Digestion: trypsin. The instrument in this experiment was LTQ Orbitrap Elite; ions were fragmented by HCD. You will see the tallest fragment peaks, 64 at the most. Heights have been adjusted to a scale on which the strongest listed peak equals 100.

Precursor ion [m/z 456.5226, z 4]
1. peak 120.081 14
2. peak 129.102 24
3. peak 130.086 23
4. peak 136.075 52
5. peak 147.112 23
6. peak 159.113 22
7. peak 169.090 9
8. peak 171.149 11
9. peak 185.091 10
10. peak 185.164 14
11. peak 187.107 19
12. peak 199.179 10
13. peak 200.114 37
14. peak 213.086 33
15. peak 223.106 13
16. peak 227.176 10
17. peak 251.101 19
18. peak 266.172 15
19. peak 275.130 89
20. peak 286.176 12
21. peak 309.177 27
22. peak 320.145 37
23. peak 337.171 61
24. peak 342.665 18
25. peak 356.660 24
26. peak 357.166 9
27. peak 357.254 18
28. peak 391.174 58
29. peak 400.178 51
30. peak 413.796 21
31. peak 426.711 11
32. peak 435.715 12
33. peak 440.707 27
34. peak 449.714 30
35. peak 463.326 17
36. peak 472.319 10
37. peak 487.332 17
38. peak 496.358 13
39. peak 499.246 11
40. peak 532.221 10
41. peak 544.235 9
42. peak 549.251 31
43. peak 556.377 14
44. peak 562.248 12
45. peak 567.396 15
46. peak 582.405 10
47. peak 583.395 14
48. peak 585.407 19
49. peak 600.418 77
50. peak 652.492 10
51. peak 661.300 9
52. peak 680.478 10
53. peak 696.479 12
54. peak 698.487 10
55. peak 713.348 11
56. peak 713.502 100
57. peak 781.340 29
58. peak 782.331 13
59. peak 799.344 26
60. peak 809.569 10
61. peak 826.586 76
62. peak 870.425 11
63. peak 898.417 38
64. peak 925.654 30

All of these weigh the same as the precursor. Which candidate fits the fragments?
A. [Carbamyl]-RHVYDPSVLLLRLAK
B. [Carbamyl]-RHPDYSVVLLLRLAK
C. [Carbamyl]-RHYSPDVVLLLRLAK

B

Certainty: 0.85
Identified fragments: 129.102 [y1-H2O] | 130.086 [y1-NH3] | 136.075 [imm(Y)] | 147.112 [y1] | 159.113 [int. SV-CO] | 169.090 [b2^2] | 185.091 [int. PD-CO] | 187.107 [int. SV] | 199.179 [int. LL-CO] | 200.114 [b1] | 213.086 [int. PD] | 223.106 [int. YS-CO] | 227.176 [int. LL] | 251.101 [int. YS] | 275.130 [b4^2] | 286.176 [int. SVV] | 309.177 [a2] | 320.145 [b2-NH3] | 337.171 [b2] | 356.660 [b5^2] | 357.254 [y6^2] | 391.174 [b6-H2O^2] | 400.178 [b6^2] | 413.796 [y7^2] | 440.707 [b7-H2O^2] | 449.714 [b7^2] | 463.326 [y8^2] | 487.332 [y4] | 496.358 [int. LLLR] | 499.246 [b8^2] | 532.221 [b4-NH3] | 549.251 [b4] | 556.377 [y10^2] | 562.248 [int. PDYSV] | 583.395 [y5-NH3] | 600.418 [y5] | 696.479 [y6-NH3] | 713.502 [y6] | 781.340 [b6-H2O] | 799.344 [b6] | 826.586 [y7] | 870.425 [a7] | 898.417 [b7] | 925.654 [y8]